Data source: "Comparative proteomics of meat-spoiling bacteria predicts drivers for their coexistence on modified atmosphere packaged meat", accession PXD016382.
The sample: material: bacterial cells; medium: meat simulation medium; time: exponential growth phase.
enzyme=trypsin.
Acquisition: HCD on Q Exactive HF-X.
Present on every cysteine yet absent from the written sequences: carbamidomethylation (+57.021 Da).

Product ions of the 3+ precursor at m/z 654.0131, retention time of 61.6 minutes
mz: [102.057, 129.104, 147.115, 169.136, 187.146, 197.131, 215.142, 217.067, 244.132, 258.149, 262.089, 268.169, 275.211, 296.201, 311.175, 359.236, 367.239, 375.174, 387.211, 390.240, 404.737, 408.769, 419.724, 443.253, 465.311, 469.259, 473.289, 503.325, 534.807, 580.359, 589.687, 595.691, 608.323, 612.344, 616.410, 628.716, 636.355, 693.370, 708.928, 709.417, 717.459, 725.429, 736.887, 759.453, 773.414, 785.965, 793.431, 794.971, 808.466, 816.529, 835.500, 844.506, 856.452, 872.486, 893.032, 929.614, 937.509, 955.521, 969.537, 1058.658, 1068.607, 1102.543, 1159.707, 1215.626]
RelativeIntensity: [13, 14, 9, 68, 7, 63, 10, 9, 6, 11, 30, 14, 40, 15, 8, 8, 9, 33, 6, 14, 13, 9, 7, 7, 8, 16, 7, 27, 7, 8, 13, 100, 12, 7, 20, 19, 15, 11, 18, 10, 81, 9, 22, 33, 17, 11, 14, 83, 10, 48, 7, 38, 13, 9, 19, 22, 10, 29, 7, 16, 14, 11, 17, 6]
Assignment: M[Oxidation]NLLSGLLDDVHYNIAR
How sure: very likely
Modifications: oxidation on M1
Bonds covered: 10 of 16
Source protein: Phenylalanine--tRNA ligase beta subunit (pheT, A0AAW9K3W0)
Location: 556-572
Organism: Carnobacterium maltaromaticum
Order taken from the database: M1-N2, G6-L7, N14-R17
Peak labels: b(3)+ 375.174, b(2)+ 262.089, y(13)++ 736.887, y(6)+ 773.414, y(5)+ 636.355, y(14)++ 793.431, y(10)++ 608.323, y(9)+ 1102.543, y(12)++ 693.370, y(7)+ 872.486, b(3)-CH4SO+ 311.175, y(4)+ 473.289, y(6)++ 387.211, y(10)+ 1215.626